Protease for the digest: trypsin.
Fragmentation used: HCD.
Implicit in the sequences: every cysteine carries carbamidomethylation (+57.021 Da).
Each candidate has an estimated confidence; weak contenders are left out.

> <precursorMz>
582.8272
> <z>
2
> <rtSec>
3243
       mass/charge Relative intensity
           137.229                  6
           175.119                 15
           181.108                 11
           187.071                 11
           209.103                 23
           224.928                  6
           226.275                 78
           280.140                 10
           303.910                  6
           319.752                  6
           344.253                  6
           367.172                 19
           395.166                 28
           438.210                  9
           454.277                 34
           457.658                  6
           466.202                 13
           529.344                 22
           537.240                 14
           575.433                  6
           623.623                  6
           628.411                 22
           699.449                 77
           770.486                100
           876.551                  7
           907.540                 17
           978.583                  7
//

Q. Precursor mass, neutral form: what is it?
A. Evaluating 2 × (m/z − 1.00728) gives 1163.640 Da.

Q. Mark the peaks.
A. y_8 = 770.486; y_7 = 699.449; y_9(2+) = 454.277; b_4 = 395.166; int(AH) = 209.103; y_6 = 628.411; y_5 = 529.344; a_4 = 367.172; y_9 = 907.540; y_1 = 175.119; b_6 = 537.240; b_5 = 466.202; int(AH-28) = 181.108; b_2 = 187.071; int(AAH) = 280.140; a_5 = 438.210; y_10 = 978.583

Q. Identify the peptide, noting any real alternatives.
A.
* DAAHAAVVAALR [near certain, 99%]

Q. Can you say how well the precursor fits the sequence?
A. The expected m/z is 582.8278, making the error -1.1 ppm.

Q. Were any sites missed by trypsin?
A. Count: 0.

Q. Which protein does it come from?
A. Kinesin motor domain-containing protein (CHLRE_13g588600v5, A0A2K3D0X3, Chlamydomonas reinhardtii), residues 477 to 488.

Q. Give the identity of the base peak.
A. What appears at m/z 770.486 is y_8, namely the last 8 residues (AAVVAALR), charge 1+.